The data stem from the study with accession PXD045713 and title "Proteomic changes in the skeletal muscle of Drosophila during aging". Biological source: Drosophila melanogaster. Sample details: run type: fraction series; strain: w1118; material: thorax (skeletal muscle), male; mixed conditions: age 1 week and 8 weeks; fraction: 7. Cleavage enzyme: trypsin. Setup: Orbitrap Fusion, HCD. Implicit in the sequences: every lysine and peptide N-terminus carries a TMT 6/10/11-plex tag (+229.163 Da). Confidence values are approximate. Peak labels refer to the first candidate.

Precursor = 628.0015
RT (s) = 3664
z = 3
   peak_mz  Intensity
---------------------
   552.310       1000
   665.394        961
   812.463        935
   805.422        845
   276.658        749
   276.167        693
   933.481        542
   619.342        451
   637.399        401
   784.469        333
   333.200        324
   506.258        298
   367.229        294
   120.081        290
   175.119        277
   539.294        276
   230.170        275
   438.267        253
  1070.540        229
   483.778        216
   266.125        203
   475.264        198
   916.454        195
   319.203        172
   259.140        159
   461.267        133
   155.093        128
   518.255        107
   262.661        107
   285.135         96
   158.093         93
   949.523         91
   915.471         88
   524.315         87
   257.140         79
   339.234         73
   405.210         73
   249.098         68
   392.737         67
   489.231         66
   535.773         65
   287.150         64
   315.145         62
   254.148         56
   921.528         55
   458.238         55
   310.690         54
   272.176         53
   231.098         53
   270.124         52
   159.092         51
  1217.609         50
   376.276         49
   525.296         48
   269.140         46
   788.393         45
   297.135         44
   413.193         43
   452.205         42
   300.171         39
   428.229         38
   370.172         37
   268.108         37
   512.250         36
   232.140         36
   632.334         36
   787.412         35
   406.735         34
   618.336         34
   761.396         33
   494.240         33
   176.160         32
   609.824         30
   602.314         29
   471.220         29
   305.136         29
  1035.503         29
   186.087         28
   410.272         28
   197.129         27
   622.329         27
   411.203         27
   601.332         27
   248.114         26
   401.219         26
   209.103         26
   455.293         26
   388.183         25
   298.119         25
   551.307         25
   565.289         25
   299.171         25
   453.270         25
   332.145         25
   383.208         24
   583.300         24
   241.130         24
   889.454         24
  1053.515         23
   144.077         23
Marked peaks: 175.12 = y1, 276.17 = y2, 405.21 = y3, 506.26 = y4, 619.34 = y5, 805.42 = y6, 933.48 = y7, 1070.54 = y8, 535.77 = y8 2+, 1217.61 = y9, 367.23 = b1, 438.27 = b2, 552.31 = b3, 276.66 = b3 2+, 665.39 = b4, 333.20 = b4 2+, 812.46 = b5, 406.74 = b5 2+, 949.52 = b6, 475.26 = b6 2+, 539.29 = b7 2+, 632.33 = b8 2+, 158.09 = y1-NH3, 259.14 = y2-NH3, 388.18 = y3-NH3, 489.23 = y4-NH3, 601.33 = y5-H2O, 602.31 = y5-NH3, 787.41 = y6-H2O, 788.39 = y6-NH3, 915.47 = y7-H2O, 916.45 = y7-NH3, 458.24 = y7-H2O 2+, 1053.52 = y8-NH3, 339.23 = a1, 410.27 = a2, 524.32 = a3, 637.40 = a4, 784.47 = a5, 921.53 = a6, 622.33 = precursor-NH3 3+, 186.09 = int(AN), 231.10 = int(TE), 257.14 = int(FH-CO), 266.13 = int(HQ), 272.18 = int(WL-CO), 285.14 = int(FH), 287.15 = int(QW-CO), 299.17 = int(ANL), 300.17 = int(WL), 315.15 = int(QW), 332.15 = int(TET), 383.21 = int(WLT-H2O), 401.22 = int(WLT), 413.19 = int(FHQ), 428.23 = int(QWL), 452.21 = int(HQW), 565.29 = int(HQWL), 120.08 = immonium F, 159.09 = immonium W, 230.17 = tag ion
Sequence: HANLFHQWLTETR
Match confidence: 99%
Could also be: -
Modifications: only the fixed ones; Error: -1.2 ppm; Intensity explained: 86%; Bond coverage: 12 of 12; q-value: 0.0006; Source protein: Spectrin alpha chain (alpha-Spec, P13395); Protein's organism: Drosophila melanogaster; Neutral mass: 1880.983 Da